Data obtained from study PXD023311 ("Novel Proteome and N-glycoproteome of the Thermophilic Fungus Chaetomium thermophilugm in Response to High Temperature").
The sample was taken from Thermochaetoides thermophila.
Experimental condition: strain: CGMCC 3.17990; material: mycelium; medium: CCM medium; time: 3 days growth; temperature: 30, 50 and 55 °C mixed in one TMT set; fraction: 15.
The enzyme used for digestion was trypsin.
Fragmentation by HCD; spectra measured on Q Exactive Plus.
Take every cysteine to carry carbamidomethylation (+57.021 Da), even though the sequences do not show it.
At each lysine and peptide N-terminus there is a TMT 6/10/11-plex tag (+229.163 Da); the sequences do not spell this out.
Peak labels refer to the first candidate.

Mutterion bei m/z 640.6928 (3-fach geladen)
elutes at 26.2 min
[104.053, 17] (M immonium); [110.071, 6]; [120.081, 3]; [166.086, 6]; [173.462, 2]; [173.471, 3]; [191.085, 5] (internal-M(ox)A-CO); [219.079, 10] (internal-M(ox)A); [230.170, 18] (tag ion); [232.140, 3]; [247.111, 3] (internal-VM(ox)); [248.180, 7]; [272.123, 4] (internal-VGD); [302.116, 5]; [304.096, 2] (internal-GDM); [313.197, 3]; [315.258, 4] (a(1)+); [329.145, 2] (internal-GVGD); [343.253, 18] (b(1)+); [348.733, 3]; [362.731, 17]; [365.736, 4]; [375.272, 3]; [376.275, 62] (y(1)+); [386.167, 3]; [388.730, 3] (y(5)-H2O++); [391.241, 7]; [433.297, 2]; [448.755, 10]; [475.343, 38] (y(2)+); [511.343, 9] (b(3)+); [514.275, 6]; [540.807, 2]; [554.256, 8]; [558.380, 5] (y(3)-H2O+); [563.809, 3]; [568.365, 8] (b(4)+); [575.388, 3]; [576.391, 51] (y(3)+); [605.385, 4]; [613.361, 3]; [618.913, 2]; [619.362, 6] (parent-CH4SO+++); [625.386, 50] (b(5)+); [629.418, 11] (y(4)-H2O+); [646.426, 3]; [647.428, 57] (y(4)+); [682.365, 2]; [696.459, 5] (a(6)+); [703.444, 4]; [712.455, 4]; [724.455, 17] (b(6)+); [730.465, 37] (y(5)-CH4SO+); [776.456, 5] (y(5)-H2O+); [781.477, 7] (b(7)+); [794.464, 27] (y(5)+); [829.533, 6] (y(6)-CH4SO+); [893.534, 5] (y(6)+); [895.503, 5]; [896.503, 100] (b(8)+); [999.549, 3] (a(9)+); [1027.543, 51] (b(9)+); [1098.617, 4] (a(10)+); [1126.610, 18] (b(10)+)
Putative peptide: LPAGGVGDMVM(ox)ATVK
Probability: 0.99
Other candidates: none close
Molecular formula: C78[13C]8H148N18[15N]2O24S2
Monoisotopic mass: 1919.0626 Da
Precursor mass error: -3.1 ppm
Share of listed intensity explained: 83%
Backbone bonds with an ion: 13 of 14